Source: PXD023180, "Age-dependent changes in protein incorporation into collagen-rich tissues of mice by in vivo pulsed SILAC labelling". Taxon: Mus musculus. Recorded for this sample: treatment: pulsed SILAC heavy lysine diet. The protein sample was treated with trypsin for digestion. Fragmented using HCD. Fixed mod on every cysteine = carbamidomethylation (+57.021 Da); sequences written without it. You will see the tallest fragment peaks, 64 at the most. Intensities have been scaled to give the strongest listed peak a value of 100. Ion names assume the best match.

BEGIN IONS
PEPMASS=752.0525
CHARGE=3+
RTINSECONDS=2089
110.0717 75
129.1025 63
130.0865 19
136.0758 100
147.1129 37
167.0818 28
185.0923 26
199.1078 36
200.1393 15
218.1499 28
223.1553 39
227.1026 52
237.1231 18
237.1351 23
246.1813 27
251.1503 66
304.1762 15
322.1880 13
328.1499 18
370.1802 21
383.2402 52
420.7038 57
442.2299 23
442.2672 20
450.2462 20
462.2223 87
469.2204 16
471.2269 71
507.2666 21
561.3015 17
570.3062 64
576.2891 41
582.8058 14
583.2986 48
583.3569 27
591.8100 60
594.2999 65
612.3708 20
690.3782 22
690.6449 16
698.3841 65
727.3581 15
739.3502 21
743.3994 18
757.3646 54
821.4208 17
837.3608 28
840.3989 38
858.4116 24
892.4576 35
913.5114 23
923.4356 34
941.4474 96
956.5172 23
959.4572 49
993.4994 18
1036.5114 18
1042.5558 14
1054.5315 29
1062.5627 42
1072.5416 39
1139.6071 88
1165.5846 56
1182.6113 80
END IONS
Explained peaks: {"110.07": "H immonium", "129.10": "y1-H2O", "130.09": "y1-NH3", "136.08": "Y immonium", "147.11": "y1", "199.11": "int PE-CO", "223.16": "a2", "227.10": "int PE", "237.14": "int VH", "246.18": "y2", "251.15": "b2", "304.18": "b3-H2O", "322.19": "b3", "328.15": "int PET", "370.18": "b7-H2O²⁺", "383.24": "y3", "420.70": "b8-H2O²⁺", "450.25": "b4", "471.23": "b9-H2O²⁺", "507.27": "b5", "576.29": "b6-H2O", "582.81": "y10-H2O²⁺", "583.30": "y10-NH3²⁺", "583.36": "y5", "591.81": "y10²⁺", "594.30": "b6", "698.38": "y6", "739.35": "b7-H2O", "757.36": "b7", "840.40": "b8-H2O", "858.41": "b8", "941.45": "b9-H2O", "956.52": "y8", "959.46": "b9", "993.50": "y18-H2O²⁺", "1054.53": "b19²⁺", "1072.54": "b10", "1165.58": "y10-NH3", "1182.61": "y10"}
ID: HLAQGSYTTLPETR[Deamidated]DTVHVK, high
Modified residues: citrullination on R14
Formula: C98H156N28O33
Bond coverage: 15 of 19
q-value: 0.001
From protein: Nebulin (Neb, A0A571BF58)
Residues: 6418-6437
Taxon: Mus musculus
Neutral mass: 2253.136 Da
Order not fixed by the main ion series: H1-L2, P11-E12, T13-R14, T16-V17